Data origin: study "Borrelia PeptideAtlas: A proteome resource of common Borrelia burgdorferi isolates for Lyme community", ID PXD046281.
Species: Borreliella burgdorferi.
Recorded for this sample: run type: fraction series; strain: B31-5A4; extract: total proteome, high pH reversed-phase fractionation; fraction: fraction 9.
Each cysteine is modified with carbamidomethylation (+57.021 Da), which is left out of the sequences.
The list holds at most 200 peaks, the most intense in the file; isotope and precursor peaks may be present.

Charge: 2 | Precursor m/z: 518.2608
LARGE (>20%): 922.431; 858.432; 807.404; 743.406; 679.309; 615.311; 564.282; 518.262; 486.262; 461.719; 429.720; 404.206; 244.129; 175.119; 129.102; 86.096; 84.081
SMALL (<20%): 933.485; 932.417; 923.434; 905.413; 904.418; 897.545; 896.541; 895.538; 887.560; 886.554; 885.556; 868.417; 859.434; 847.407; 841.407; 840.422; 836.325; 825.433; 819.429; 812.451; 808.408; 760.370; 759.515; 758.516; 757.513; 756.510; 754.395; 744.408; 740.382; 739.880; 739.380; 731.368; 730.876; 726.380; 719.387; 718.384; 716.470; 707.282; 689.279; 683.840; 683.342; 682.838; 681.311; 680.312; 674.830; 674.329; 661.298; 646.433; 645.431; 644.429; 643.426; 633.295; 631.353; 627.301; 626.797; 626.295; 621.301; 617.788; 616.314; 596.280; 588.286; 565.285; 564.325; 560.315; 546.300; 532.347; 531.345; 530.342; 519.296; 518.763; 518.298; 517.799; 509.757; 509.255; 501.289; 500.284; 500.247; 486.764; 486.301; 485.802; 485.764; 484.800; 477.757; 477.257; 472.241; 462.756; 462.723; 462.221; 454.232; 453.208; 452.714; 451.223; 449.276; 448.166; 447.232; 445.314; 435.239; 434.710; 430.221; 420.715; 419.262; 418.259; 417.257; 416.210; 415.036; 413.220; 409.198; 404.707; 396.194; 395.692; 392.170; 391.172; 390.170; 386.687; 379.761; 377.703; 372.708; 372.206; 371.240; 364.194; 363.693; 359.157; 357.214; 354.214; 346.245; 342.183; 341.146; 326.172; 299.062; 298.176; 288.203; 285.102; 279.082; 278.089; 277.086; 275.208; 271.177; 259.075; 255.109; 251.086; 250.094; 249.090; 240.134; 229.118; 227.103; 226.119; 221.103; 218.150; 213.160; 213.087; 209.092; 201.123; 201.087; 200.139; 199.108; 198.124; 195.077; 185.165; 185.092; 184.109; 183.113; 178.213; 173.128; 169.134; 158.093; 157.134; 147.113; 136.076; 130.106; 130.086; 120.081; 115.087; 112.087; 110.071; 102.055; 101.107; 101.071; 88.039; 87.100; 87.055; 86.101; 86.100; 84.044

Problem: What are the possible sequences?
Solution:
#1 IDKDEM[Oxidation]LR: 99%

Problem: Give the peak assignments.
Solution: 86.096 [L/I immonium]; 679.309 [y5+]; 461.719 [y7++]; 404.206 [y6++]; 615.311 [y5-CH4SO+]; 858.432 [y7-CH4SO+]; 922.431 [y7+]; 518.262 [p++]; 743.406 [y6-CH4SO+]; 807.404 [y6+]; 84.081 [K-NH3 immonium]; 564.282 [y4+]; 429.720 [y7-CH4SO++]; 486.262 [p-CH4SO++]; 175.119 [y1+]; 500.284 [y4-CH4SO+]; 372.206 [y6-CH4SO++]; 395.692 [y6-NH3++]; 201.123 [a2+]; 462.221 [y7++ iso1]; 518.763 [p++ iso1]; 680.312 [y5+ iso1]; 859.434 [y7-CH4SO+ iso1]; 616.314 [y5-CH4SO+ iso1]; 923.434 [y7+ iso1]; 102.055 [E immonium]; 229.118 [b2+]; 404.707 [y6++ iso1]; 744.408 [y6-CH4SO+ iso1]; 808.408 [y6+ iso1]; 452.714 [y7-H2O++]; 509.255 [p-H2O++]; 486.764 [p-CH4SO++ iso1]; 84.044 [E-H2O immonium]; 371.240 [y3-CH4SO+]; 435.239 [y3+]; 390.170 [internal EM[Oxidation]L]; 453.208 [y7-NH3++]; 430.221 [y7-CH4SO++ iso1]; 472.241 [b4+]; 288.203 [y2+]; 359.157 [internal DKD]; 509.757 [p-H2O++ iso1]; 396.194 [y6-NH3++ iso1]; 565.285 [y4+ iso1]; 904.418 [y7-H2O+]; 391.172 [internal EM[Oxidation]L iso1]; 158.093 [y1-NH3+]; 905.413 [y7-H2O+ iso1]; 372.708 [y6-CH4SO++ iso1]; 661.298 [y5-H2O+]; 112.087 [R-NH3 immonium]; 454.232 [b4-H2O+]; 88.039 [D immonium]; 681.311 [y5+ iso2]; 271.177 [y2-NH3+]; 462.723 [y7++ iso2]; 101.107 [K immonium]; 501.289 [y4-CH4SO+ iso1]; 357.214 [b3+]

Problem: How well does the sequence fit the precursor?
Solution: The deviation from the calculated m/z of 518.2606 is +0.4 ppm.

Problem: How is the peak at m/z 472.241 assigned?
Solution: What appears at m/z 472.241 is b4+, namely the first 4 residues (IDKD), charge 1+.